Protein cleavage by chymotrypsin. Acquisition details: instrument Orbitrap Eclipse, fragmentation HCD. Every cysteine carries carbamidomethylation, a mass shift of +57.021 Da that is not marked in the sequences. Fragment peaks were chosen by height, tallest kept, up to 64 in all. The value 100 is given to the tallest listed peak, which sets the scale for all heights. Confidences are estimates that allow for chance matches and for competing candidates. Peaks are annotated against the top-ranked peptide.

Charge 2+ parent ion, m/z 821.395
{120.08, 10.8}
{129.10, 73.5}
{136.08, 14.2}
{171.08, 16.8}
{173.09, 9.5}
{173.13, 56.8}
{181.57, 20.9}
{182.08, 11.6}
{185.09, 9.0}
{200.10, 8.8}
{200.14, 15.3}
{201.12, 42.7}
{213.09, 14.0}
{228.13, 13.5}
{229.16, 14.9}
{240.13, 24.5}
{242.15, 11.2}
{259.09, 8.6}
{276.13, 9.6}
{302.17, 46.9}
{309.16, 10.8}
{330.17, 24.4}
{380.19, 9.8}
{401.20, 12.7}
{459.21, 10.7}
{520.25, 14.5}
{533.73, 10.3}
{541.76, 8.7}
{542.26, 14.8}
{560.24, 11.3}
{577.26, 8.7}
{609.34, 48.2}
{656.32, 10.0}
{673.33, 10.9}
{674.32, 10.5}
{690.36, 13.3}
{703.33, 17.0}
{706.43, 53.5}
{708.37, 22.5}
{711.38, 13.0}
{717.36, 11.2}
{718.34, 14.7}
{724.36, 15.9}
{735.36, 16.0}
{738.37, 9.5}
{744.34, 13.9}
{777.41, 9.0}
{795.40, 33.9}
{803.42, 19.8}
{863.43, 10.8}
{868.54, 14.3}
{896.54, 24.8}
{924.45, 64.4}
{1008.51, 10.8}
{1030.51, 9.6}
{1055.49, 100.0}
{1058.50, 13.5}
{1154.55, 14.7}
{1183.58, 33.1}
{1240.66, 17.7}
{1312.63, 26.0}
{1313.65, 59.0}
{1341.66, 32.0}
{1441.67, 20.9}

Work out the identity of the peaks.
{"y1": 182.08, "y5": 609.34, "y6": 724.36, "y7": 795.40, "y8": 924.45, "y9": 1055.49, "y10": 1183.58, "y11": 1312.63, "y12": 1441.67, "b2": 201.12, "b3": 330.17, "b4": 459.21, "b6": 718.34, "b12(2+)": 674.32, "a2": 173.13, "a3": 302.17, "EE internal": 259.09, "immonium Y": 136.08}

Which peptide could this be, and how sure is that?
SIEEKMEADARSIY, 99%

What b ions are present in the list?
b2, b3, b4, b6 and b12.

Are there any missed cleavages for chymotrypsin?
Zero missed sites.

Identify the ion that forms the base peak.
That's y9 at m/z 1055.49, in other words the last 9 residues (MEADARSIY), charge 1+.

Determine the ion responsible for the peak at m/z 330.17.
The peak at m/z 330.17 is the ion b3, which here means the first 3 residues (SIE), charge 1+.